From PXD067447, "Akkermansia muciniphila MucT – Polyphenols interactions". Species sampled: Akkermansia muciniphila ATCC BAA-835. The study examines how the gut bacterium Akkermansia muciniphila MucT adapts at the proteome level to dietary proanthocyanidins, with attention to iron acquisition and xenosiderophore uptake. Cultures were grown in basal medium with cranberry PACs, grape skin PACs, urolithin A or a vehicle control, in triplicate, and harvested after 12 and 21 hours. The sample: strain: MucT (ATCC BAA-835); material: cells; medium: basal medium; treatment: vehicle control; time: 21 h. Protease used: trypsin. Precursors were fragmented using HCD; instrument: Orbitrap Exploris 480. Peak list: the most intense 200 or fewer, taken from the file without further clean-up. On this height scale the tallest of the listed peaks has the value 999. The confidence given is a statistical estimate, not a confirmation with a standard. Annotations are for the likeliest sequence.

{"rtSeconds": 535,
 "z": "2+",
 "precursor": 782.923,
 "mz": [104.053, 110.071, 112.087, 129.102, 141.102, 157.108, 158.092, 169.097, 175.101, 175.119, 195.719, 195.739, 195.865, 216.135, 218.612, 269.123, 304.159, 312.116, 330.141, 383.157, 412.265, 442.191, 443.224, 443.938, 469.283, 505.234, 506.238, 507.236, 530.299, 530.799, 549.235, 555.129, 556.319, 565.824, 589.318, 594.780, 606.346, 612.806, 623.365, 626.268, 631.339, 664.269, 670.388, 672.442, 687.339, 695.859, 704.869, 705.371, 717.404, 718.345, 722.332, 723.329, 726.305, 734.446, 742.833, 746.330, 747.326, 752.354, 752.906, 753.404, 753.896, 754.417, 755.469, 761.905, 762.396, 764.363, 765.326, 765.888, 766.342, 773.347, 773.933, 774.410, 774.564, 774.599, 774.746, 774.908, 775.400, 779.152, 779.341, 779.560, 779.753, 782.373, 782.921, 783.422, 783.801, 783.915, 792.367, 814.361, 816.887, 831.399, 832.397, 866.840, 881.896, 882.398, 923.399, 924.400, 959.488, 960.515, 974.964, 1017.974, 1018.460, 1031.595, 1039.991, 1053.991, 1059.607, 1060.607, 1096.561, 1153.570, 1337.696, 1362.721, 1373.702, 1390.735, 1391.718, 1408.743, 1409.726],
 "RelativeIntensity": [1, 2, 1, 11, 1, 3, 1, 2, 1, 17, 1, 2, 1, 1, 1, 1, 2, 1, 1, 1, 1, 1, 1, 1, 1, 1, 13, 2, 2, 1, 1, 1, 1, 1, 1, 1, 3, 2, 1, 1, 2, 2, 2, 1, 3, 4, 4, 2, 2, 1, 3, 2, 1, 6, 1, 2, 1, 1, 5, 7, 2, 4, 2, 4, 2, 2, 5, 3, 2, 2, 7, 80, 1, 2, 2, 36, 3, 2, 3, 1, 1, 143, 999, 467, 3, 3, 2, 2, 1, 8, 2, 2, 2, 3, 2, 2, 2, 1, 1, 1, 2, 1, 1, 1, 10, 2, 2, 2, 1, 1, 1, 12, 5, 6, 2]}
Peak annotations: 782.92 is p(2+), 783.42 is p(2+) M+1, 774.41 is p-NH3(2+), 175.12 is y1, 506.24 is y4, 1390.74 is b13, 1059.61 is b10, 831.40 is y7, 734.45 is b7, 1408.74 is y13, 1391.72 is y13-NH3, 695.86 is b13(2+), 704.87 is y13(2+), 606.35 is b6, 157.11 is y1-H2O, 687.34 is b13-NH3(2+), 304.16 is y2, 717.40 is b7-NH3, 530.30 is b10(2+), 814.36 is y7-NH3, 1060.61 is b10 M+1, 110.07 is imm. H, 612.81 is y11(2+), 959.49 is y8, 1096.56 is y9, 705.37 is y13(2+) M+1, 1153.57 is y10, 832.40 is y7 M+1, 631.34 is b12(2+), 589.32 is b6-NH3, 412.27 is b4, 530.80 is b10(2+) M+1, 1362.72 is a13, 565.82 is b11(2+), 469.28 is b5, 1337.70 is y12, 1373.70 is b13-NH3, 112.09 is imm. R-NH3, 158.09 is y1-NH3, 104.05 is imm. M
Potential peptides:
1. RALAGHKPVEAMER | 99%
Explained intensity: 84%
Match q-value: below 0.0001
Protein: Transcription termination factor Rho (rho, B2UQ10)
Residues: 624-637
Protein's organism: Akkermansia muciniphila
Residues the ladder does not order: P8-E10